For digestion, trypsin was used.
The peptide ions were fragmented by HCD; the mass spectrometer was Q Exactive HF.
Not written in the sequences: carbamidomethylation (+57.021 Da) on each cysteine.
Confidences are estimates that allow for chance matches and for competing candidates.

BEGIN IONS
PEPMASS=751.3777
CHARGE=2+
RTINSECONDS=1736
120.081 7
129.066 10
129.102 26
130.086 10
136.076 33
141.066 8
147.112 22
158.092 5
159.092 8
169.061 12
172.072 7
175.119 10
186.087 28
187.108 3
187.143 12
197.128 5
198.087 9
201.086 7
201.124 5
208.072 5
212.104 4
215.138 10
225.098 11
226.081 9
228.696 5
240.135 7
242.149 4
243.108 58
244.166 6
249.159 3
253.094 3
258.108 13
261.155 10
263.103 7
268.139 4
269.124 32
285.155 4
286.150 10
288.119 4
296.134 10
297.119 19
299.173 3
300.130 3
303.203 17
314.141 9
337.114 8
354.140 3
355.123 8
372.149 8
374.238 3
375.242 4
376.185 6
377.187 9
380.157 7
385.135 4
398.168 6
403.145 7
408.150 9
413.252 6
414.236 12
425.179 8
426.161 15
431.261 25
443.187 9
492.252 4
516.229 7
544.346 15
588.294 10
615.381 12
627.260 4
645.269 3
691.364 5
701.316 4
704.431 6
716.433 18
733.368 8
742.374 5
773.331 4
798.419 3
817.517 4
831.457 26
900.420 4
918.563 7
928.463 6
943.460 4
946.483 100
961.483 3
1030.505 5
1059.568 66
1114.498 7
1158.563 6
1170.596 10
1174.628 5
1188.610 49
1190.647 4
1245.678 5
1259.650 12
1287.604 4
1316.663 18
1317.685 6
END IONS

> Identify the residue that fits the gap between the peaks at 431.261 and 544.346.
They sit 113.085 apart, and that matches leucine or isoleucine (L/I) (residue mass 113.084).

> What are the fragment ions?
y_1 +K: 147.112
y_3 +GV: 303.203
y_4 +Q: 431.261
y_5 +I: 544.346
y_6 +A: 615.381
y_7 +T: 716.433
y_8 +D: 831.457
y_9 +D: 946.483
y_10 +I: 1059.568
y_11 +E: 1188.610
y_12 +A: 1259.650
y_13 +G: 1316.663
b_2 +AN: 186.087
b_3 +G: 243.108
b_5 +AE: 443.187
y_1-H2O: 129.102
y_1-NH3: 130.086
y_4-H2O: 413.252
y_4-NH3: 414.236
y_11-H2O: 1170.596
b_2-NH3: 169.061
b_3-H2O: 225.098
b_3-NH3: 226.081
b_4-H2O: 296.134
b_4-NH3: 297.119
b_5-H2O: 425.179
b_5-NH3: 426.161
a_2: 158.092
parent-H2O++: 742.374
internal GA: 129.066
internal NG: 172.072
internal AE: 201.086
internal IQ: 242.149
internal GAE: 258.108
internal QGV: 285.155
internal DTA: 288.119
internal IQG: 299.173
internal NGAE: 372.149
internal DDTA: 403.145

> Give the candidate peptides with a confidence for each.
ANGAEIDDTAIQGVK [confident, 99%]

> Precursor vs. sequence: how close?
Calculated m/z: 751.3783; error: -0.8 ppm.

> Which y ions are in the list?
y1, y3, y4, y5, y6, y7, y8, y9, y10, y11, y12 and y13.